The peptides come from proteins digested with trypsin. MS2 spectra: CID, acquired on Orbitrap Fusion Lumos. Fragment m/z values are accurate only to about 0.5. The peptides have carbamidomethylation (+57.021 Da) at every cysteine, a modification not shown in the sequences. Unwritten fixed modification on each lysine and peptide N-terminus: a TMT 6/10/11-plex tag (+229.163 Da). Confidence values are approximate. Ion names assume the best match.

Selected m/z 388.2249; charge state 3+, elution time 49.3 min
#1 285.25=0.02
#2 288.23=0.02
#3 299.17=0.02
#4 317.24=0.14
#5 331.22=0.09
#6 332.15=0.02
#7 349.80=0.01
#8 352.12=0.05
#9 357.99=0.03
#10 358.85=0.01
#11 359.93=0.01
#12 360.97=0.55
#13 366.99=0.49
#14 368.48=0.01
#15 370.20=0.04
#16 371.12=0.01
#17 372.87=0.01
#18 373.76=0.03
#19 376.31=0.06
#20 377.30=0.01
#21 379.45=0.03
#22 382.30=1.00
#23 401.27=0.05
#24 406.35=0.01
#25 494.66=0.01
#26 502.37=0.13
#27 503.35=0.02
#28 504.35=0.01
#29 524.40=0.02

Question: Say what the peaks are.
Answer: 331.22 b3 2+, 401.27 y3, 502.37 y4, 503.35 y4 iso1

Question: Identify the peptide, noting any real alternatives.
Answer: {"M[Oxidation]FHTLLR": "99%"}